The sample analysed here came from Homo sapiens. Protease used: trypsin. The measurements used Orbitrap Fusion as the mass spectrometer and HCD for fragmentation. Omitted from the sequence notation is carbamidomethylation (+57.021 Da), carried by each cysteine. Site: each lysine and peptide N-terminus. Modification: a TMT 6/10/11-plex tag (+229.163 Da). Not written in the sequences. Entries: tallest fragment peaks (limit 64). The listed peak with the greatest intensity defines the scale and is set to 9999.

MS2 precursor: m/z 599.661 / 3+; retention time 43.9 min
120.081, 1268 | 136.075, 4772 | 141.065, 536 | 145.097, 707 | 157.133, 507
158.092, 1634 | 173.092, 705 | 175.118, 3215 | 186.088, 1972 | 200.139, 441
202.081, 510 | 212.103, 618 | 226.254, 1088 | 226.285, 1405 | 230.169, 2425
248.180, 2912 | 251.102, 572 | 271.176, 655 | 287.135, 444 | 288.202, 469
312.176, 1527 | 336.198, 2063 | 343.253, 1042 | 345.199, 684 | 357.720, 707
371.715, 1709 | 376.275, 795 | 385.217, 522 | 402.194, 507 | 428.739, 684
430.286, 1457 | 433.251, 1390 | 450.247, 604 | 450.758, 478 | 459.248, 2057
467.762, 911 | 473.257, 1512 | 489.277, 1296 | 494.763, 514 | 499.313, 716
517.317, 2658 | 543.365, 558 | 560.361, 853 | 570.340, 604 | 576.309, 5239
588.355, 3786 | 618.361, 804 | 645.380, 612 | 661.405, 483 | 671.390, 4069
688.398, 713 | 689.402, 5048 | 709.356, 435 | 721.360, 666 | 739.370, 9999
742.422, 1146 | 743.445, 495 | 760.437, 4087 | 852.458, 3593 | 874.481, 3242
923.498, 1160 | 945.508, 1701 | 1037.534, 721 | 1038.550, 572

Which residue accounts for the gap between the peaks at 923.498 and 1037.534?
The gap comes to 114.036. The residue that fits is asparagine (N), residue mass 114.043.

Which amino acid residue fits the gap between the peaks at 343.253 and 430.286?
A residue mass of 87.032, that of serine (S), matches the observed gap of 87.033.

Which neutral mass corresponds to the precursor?
Subtract 1.00728 from the m/z and multiply the result by 3: 1795.961 Da.

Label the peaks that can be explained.
175.118 -> y1, 288.202 -> y2, 489.277 -> y4, 576.309 -> y5, 739.370 -> y6, 852.458 -> y7, 923.498 -> y8, 1037.534 -> y9, 343.253 -> b1, 430.286 -> b2, 517.317 -> b3, 588.355 -> b4, 689.402 -> b5, 760.437 -> b6, 874.481 -> b7, 158.092 -> y1-NH3, 271.176 -> y2-NH3, 385.217 -> y3-NH3, 721.360 -> y6-H2O, 570.340 -> b4-H2O, 671.390 -> b5-H2O, 742.422 -> b6-H2O, 560.361 -> a4, 661.405 -> a5, 145.097 -> int(AT-CO), 173.092 -> int(AT), 186.088 -> int(AN), 202.081 -> int(SN), 251.102 -> int(YS), 287.135 -> int(TAN), 402.194 -> int(SSNL), 136.075 -> Y immonium, 230.169 -> whole tag

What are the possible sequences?
LSSATANALYSSNLR [99%]

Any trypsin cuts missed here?
Missed sites: 0.

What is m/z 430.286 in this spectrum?
The peak at m/z 430.286 is the ion b2, which here means the first 2 residues (LS), charge 1+.

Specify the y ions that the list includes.
y1, y2, y4, y5, y6, y7, y8 and y9.